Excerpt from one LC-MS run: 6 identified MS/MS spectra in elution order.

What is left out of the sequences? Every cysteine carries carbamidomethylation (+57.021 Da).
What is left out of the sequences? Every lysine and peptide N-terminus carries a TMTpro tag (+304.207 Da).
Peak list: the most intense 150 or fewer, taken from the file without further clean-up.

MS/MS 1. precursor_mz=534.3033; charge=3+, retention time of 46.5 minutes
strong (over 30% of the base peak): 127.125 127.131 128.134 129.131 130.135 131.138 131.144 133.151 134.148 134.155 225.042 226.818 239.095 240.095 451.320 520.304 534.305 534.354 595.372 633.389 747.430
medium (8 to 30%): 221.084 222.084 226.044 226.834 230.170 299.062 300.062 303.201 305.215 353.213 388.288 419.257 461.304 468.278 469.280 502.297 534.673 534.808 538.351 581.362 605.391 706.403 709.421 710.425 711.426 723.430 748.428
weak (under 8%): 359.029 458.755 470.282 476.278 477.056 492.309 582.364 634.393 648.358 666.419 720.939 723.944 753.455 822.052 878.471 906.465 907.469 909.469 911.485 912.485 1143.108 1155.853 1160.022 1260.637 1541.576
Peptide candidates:
#1 NTINMQGSK	firm
Chemical formula: C55[13C]14H119N15[15N]4O21S; Calculated monoisotopic mass: 1599.8900 Da; Matched intensity: 60%; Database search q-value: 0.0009
Peaks accounted for: 127.125 -> tag reporter | 127.131 -> tag reporter | 128.134 -> tag reporter | 129.131 -> tag reporter | 130.135 -> tag reporter | 131.138 -> tag reporter | 131.144 -> tag reporter | 133.151 -> tag reporter | 134.148 -> tag reporter | 134.155 -> tag reporter | 305.215 -> tag ion | 353.213 -> y4-18^2+ | 419.257 -> b1 | 451.320 -> y1 | 492.309 -> a2 | 502.297 -> b2-18 | 520.304 -> b2 | 534.305 -> prec^3+ | 538.351 -> y2 | 595.372 -> y3 | 605.391 -> a3 | 633.389 -> b3 | 634.393 -> b3 iso1 | 706.403 -> y4-17 | 723.430 -> y4 | 747.430 -> b4 | 748.428 -> b4 iso1 | 878.471 -> b5

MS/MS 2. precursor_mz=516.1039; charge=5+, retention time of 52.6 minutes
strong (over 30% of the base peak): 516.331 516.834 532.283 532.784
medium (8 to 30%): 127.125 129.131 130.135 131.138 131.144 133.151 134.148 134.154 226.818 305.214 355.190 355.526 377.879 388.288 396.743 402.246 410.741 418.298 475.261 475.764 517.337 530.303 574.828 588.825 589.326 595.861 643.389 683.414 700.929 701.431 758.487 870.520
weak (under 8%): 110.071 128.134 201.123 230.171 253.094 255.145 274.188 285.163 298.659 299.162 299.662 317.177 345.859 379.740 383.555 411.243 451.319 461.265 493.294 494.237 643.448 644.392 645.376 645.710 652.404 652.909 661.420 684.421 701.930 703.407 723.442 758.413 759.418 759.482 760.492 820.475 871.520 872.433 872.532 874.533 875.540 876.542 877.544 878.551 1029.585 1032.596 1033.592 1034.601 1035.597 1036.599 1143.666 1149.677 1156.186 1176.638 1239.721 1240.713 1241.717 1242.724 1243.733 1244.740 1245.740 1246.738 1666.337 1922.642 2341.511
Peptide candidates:
#1 IHQHENIPLKDIQQVR	firm
Chemical formula: C102[13C]14H192N30[15N]4O31; Calculated monoisotopic mass: 2575.4844 Da; Matched intensity: 58%; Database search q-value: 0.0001
Peaks accounted for: 110.071 -> imm H | 127.125 -> tag reporter | 128.134 -> tag reporter | 129.131 -> tag reporter | 130.135 -> tag reporter | 131.138 -> tag reporter | 131.144 -> tag reporter | 133.151 -> tag reporter | 134.148 -> tag reporter | 134.154 -> tag reporter | 274.188 -> y2 | 305.214 -> tag ion | 317.177 -> b5^3+ | 355.190 -> b6^3+ | 355.526 -> b6^3+ iso1 | 402.246 -> y3 | 410.741 -> b4^2+ | 411.243 -> b4^2+ iso1 | 418.298 -> b1 | 475.261 -> b5^2+ | 475.764 -> b5^2+ iso1 | 494.237 -> int(HENI) | 530.303 -> y4 | 532.283 -> b6^2+ | 532.784 -> b6^2+ iso1 | 588.825 -> b7^2+ | 589.326 -> b7^2+ iso1 | 595.861 -> y7^2+ | 643.389 -> y5 | 643.448 -> int(PLK) | 644.392 -> y5 iso1 | 645.376 -> b11^3+ | 645.710 -> b11^3+ iso1 | 652.404 -> y8^2+ | 652.909 -> y8^2+ iso1 | 661.420 -> int(LKD) | 683.414 -> b3 | 684.421 -> b3 iso1 | 700.929 -> y9^2+ | 701.431 -> y9^2+ iso1 | 701.930 -> y9^2+ iso2 | 758.413 -> y6 | 759.418 -> y6 iso1 | 820.475 -> b4 | 1176.638 -> b7

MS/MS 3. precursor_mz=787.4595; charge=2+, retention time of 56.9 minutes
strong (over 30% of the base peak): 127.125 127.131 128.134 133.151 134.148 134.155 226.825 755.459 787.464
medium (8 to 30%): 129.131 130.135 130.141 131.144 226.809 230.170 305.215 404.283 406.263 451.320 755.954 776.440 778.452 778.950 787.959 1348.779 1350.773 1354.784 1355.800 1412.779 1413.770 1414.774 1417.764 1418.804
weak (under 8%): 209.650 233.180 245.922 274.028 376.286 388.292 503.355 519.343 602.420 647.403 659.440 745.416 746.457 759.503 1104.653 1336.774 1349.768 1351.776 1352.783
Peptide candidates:
#1 TLQESLM(ox)K	good
Chemical formula: C56[13C]14H122N12[15N]4O21S; Calculated monoisotopic mass: 1572.9042 Da; Matched intensity: 57%; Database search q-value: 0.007
Peaks accounted for: 127.125 -> tag reporter | 127.131 -> tag reporter | 128.134 -> tag reporter | 129.131 -> tag reporter | 130.135 -> tag reporter | 130.141 -> tag reporter | 131.144 -> tag reporter | 133.151 -> tag reporter | 134.148 -> tag reporter | 134.155 -> tag reporter | 305.215 -> tag ion | 406.263 -> b1 | 451.320 -> y1 | 519.343 -> b2 | 647.403 -> b3 | 755.459 -> prec-64^2+ | 755.954 -> prec-64^2+ iso1 | 776.440 -> b4 | 778.452 -> prec-18^2+ | 778.950 -> prec-18^2+ iso1 | 1104.653 -> y7-64

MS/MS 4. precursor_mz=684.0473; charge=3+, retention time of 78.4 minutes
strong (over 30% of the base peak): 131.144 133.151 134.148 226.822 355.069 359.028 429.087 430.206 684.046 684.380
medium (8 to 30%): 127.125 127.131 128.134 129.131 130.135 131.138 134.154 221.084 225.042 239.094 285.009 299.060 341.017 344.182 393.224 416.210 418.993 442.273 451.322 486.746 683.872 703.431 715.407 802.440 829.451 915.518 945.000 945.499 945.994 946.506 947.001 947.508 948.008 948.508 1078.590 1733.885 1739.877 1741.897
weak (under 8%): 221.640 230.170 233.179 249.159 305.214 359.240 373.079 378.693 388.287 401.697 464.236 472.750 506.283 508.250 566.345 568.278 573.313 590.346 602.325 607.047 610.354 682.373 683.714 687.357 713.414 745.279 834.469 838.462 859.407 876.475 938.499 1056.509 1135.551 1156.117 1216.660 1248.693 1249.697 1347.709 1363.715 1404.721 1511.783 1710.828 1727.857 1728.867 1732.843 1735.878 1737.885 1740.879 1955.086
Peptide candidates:
#1 GEVLMFKEDFAR	good
Chemical formula: C81[13C]14H150N18[15N]4O25S; Calculated monoisotopic mass: 2049.1214 Da; Matched intensity: 34%; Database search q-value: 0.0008
Peaks accounted for: 127.125 -> tag reporter | 127.131 -> tag reporter | 128.134 -> tag reporter | 129.131 -> tag reporter | 130.135 -> tag reporter | 131.138 -> tag reporter | 131.144 -> tag reporter | 133.151 -> tag reporter | 134.148 -> tag reporter | 134.154 -> tag reporter | 305.214 -> tag ion | 393.224 -> y3 | 508.250 -> y4 | 590.346 -> b3 | 684.046 -> prec^3+ | 684.380 -> prec^3+ iso1 | 703.431 -> b4 | 829.451 -> b9^2+ | 834.469 -> b5 | 938.499 -> b11^2+ | 1216.660 -> y7 | 1347.709 -> y8

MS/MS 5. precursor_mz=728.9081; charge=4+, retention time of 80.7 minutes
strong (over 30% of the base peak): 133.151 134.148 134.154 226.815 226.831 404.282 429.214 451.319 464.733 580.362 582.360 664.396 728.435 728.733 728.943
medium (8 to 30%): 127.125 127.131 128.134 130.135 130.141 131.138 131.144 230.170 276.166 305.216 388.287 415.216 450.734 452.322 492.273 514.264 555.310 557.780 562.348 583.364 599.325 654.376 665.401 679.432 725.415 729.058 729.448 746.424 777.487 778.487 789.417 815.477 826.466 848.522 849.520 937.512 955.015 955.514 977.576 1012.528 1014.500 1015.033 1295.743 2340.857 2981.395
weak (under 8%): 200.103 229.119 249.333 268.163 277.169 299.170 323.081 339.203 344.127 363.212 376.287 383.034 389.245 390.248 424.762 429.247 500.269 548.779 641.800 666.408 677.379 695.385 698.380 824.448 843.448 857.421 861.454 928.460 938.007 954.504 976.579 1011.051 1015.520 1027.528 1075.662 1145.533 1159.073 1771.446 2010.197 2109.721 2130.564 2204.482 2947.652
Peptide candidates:
#1 SYVATSGNLKEDFAAAVEK	firm
Chemical formula: C112[13C]21H213N25[15N]6O40; Calculated monoisotopic mass: 2911.6113 Da; Matched intensity: 34%; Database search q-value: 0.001
Peaks accounted for: 127.125 -> tag reporter | 127.131 -> tag reporter | 128.134 -> tag reporter | 130.135 -> tag reporter | 130.141 -> tag reporter | 131.138 -> tag reporter | 131.144 -> tag reporter | 133.151 -> tag reporter | 134.148 -> tag reporter | 134.154 -> tag reporter | 305.216 -> tag ion | 451.319 -> y1 | 452.322 -> y1 iso1 | 555.310 -> b2 | 562.348 -> y2-18 | 580.362 -> y2 | 654.376 -> b3 | 677.379 -> int(KED) | 679.432 -> y3 | 725.415 -> b4 | 815.477 -> b10^2+ | 824.448 -> int(KEDF) | 826.466 -> b5 | 937.512 -> b12^2+ | 938.007 -> b12^2+ iso1 | 1011.051 -> b13^2+
Apparently also in the isolation window: VPYIAQVM(ox)NDAPAVASTDYMK, charge 4, m/z 727.88; its peaks: 582.360 -> y2 | 664.396 -> b3 | 777.487 -> b4 | 848.522 -> b5 | 976.579 -> b6

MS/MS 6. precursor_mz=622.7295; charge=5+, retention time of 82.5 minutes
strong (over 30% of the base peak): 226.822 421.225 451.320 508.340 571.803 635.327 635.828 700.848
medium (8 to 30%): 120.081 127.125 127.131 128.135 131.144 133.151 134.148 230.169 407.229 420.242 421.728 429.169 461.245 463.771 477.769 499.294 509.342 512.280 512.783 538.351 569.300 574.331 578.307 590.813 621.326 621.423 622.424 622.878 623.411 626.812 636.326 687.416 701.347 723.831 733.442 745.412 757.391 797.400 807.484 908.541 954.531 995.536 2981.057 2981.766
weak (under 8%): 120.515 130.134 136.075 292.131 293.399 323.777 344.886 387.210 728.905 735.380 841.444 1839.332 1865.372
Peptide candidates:
#1 GHLDNISNNMLLGADNAFTGEIGK	good
Chemical formula: C122[13C]14H219N33[15N]4O43S; Calculated monoisotopic mass: 3108.6159 Da; Matched intensity: 55%; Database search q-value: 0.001
Peaks accounted for: 120.081 -> imm F | 127.125 -> tag reporter | 127.131 -> tag reporter | 128.135 -> tag reporter | 130.134 -> tag reporter | 131.144 -> tag reporter | 133.151 -> tag reporter | 134.148 -> tag reporter | 421.225 -> b5^2+ | 421.728 -> b5^2+ iso1 | 451.320 -> y1 | 477.769 -> b6^2+ | 499.294 -> b2 | 508.340 -> y2 | 509.342 -> y2 iso1 | 512.280 -> b7-18^2+ | 512.783 -> b7-18^2+ iso1 | 569.300 -> b8-18^2+ | 578.307 -> b8^2+ | 626.812 -> b9-17^2+ | 635.327 -> b9^2+ | 635.828 -> b9^2+ iso1 | 636.326 -> b9^2+ iso2 | 700.848 -> b10^2+ | 701.347 -> b10^2+ iso1 | 733.442 -> y4-17 | 757.391 -> b11^2+ | 807.484 -> y5 | 841.444 -> b5 | 908.541 -> y6 | 954.531 -> b6

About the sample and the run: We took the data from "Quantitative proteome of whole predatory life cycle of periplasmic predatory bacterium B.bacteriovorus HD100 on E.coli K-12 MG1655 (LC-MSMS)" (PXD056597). Source organism: Bdellovibrio bacteriovorus HD100. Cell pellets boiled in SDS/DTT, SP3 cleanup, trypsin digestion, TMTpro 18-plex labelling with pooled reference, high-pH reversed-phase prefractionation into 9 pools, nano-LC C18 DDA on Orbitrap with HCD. The sample: strain: HD100 and K-12 MG1655; material: cell pellet; genotype: wild type; medium: Ca/HEPES buffer. The peptides come from proteins digested with trypsin. Measured on Orbitrap Fusion Lumos.